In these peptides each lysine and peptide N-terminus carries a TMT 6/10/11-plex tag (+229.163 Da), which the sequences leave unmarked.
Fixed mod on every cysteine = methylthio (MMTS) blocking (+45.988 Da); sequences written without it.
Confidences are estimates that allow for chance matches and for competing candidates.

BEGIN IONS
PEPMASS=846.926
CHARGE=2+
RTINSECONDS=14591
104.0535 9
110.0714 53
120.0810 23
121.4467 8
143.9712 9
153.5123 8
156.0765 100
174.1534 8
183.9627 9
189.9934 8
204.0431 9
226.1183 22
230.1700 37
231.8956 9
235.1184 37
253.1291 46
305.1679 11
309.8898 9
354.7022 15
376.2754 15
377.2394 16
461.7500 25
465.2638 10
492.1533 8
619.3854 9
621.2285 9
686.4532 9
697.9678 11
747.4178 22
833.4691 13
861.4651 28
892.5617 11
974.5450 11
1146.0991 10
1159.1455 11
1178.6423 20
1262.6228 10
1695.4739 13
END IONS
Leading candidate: FIQENIFGICPH
Match confidence: 0.99
Modified residues: only the fixed ones
Formula: C75[13C]4H118N17[15N]O19S2
Calculated monoisotopic mass: 1691.8367 Da
Explained intensity: 59%
Cleavages seen: 7 of 11
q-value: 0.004
Source protein: Protein disulfide-isomerase (PDIA3, B7NZF1)
Protein positions: 232-243
Protein's organism: Oryctolagus cuniculus
Cleavage: one end was not made by the enzyme
Order taken from the database: I2-E4, F7-G8, I9-C10
What each peak is: 156.08: y1; 253.13: y2; 377.24: b1; 747.42: b4; 861.47: b5; 974.55: b6; 1178.64: b8; 235.12: y2-H2O; 833.47: a5; 110.07: imm H; 120.08: imm F; 230.17: tag ion

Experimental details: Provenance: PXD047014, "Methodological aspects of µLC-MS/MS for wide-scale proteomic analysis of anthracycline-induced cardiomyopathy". Source species: Oryctolagus cuniculus. Conditions of this sample: strain: New Zealand White; material: left ventricular myocardium; tmt channels: daunorubicin-treated and saline control, 3 animals each. Proteins were proteolysed with trypsin. How were the spectra acquired? On Q Exactive, using HCD.